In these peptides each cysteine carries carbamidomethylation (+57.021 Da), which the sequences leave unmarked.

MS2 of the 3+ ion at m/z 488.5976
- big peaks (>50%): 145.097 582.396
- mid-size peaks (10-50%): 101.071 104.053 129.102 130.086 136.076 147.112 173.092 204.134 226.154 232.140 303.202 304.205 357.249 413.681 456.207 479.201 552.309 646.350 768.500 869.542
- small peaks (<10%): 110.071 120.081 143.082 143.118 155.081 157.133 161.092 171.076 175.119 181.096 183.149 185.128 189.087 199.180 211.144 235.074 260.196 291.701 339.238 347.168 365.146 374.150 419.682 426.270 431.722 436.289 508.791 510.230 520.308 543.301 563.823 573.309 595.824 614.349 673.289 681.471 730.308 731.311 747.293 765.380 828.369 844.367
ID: TATSSM[Oxidation]TSVPKPLK - very strong, 99%
Modified residues: oxidation on M6
Precursor error: +0.6 ppm
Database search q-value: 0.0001
Residues the ladder does not order: T1-A2, P10-K11
Peak assignments: 104.053 -> immonium M, 129.102 -> y1-H2O, 130.086 -> y1-NH3, 145.097 -> a2, 147.112 -> y1, 155.081 -> b2-H2O, 161.092 -> internal-TS-CO, 171.076 -> internal-TS-H2O, 173.092 -> b2, 183.149 -> internal-PL-CO, 189.087 -> internal-TS, 211.144 -> internal-PL, 226.154 -> internal-PK, 235.074 -> internal-SM[Oxidation], 260.196 -> y2, 291.701 -> y5^2, 339.238 -> y3-H2O, 357.249 -> y3, 426.270 -> y8-H2O^2, 436.289 -> internal-PKPL, 508.791 -> y9^2, 520.308 -> y10-CH4SO^2, 543.301 -> y10-H2O^2, 552.309 -> y10^2, 563.823 -> y11-CH4SO^2, 582.396 -> y5, 595.824 -> y11^2, 614.349 -> y12-CH4SO^2, 646.350 -> y12^2, 681.471 -> y6, 768.500 -> y7, 869.542 -> y8

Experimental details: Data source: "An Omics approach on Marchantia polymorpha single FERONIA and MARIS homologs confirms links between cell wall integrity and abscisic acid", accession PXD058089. The material is from Marchantia polymorpha. The sample: run type: fraction series; material: thallus with rhizoids; pooled conditions: Tak-1, Tak-2, Mpfer-1, Mpmri-1; extract: strong cation exchange fractionation; fraction: SCX fraction 7. Proteolytic enzyme: trypsin. MS instrument: Q Exactive Plus | fragmentation: HCD.